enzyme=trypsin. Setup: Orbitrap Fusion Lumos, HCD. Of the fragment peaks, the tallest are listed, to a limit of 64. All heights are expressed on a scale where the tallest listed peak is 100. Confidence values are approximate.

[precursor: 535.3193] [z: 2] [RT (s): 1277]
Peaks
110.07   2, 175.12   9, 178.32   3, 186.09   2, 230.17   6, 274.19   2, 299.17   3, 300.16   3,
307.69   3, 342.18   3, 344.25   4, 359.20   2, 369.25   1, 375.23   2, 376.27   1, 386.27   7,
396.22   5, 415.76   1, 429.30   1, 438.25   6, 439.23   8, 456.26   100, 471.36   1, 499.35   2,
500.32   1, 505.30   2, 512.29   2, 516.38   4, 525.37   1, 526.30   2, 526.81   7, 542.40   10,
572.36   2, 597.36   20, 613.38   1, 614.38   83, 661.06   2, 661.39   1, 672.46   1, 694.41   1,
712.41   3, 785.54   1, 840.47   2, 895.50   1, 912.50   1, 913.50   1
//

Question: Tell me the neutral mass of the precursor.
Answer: 1068.624 Da, i.e. (m/z − 1.00728) × 2.

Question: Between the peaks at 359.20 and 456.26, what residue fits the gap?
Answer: With a residue mass of 97.05, proline (P) matches the gap of 97.06.

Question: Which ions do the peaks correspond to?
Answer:
y1	175.12
y3	359.20
y4	456.26
b1	386.27
b2	499.35
b3	614.38
y3-NH3	342.18
y4-H2O	438.25
y4-NH3	439.23
b3-NH3	597.36
b4-NH3	694.41
a2	471.36
parent-NH3^2	526.81
cleaved tag	230.17

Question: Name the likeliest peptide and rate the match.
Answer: [TMT6plex]-RLDPPSR - 95%

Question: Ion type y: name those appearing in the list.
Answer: y1, y3 and y4.

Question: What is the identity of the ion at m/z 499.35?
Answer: m/z 499.35 is assigned as b2, that is, the first 2 residues (RL), charge 1+.